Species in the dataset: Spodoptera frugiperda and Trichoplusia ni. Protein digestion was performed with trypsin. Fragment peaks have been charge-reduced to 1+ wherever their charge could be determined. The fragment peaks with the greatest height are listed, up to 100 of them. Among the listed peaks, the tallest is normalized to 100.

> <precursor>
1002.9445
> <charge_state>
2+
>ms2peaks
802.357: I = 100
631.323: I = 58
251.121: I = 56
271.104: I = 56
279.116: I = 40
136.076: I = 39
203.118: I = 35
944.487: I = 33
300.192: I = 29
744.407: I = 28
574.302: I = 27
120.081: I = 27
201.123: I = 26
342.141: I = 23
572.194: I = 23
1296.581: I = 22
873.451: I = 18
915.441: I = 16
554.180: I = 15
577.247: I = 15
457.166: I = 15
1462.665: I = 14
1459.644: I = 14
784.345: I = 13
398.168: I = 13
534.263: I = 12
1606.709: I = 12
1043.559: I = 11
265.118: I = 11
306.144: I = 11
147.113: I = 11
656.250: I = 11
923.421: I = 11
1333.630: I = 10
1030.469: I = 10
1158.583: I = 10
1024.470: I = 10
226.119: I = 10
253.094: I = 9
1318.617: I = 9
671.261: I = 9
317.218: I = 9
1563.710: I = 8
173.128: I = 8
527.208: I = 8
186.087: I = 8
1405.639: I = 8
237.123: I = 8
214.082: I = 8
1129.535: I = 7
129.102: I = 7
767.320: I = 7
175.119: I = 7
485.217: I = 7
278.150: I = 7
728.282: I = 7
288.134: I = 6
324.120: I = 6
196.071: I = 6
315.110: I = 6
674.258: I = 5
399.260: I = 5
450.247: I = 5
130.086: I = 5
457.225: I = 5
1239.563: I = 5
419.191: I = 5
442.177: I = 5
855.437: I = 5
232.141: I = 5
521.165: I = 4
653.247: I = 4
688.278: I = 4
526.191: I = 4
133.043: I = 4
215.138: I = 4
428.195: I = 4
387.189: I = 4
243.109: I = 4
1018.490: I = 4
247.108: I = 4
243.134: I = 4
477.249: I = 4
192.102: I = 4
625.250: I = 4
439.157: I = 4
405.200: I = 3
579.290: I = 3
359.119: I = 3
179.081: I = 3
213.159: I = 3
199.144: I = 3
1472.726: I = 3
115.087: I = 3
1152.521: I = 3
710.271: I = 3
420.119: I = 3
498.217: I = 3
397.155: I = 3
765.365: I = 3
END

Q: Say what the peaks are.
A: 147.11 is y1 +K, 317.22 is y3 +GL, 477.25 is y4 +C(+57.02), 574.30 is y5 +P, 631.32 is y6 +G, 744.41 is y7 +L, 873.45 is y8 +E, 944.49 is y9 +A, 1043.56 is y10 +V, 1158.58 is y11 +D, 1318.62 is y12 +C(+57.02), 1405.64 is y13 +S, 1462.67 is y14 +G, 1563.71 is y15 +T, 279.12 is b2 +FM, 442.18 is b3 +Y, 129.10 is y1-H2O, 130.09 is y1-NH3, 300.19 is y3-NH3, 855.44 is y8-H2O, 251.12 is a2, 315.11 is GPC(+57.02) internal, 420.12 is GSC(+57.02)D internal, 428.20 is LGPC(+57.02) internal, 120.08 is immonium F, 133.04 is immonium C(cam), 136.08 is immonium Y

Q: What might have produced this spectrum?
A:
1) FMYTGSC(+57.02)DVAELGPC(+57.02)GLK 99%

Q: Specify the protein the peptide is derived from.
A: Inhibitor of Bruton tyrosine kinase (LOC118266349, A0A9R0DPP0, Spodoptera frugiperda), residues 615 to 632 (other genes whose proteins hold it: 2).

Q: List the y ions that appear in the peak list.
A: y1, y3, y4, y5, y6, y7, y8, y9, y10, y11, y12, y13, y14 and y15.

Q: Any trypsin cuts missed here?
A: Missed sites: 0.

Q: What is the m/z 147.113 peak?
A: What appears at m/z 147.113 is y1, namely the last residue (K), charge 1+.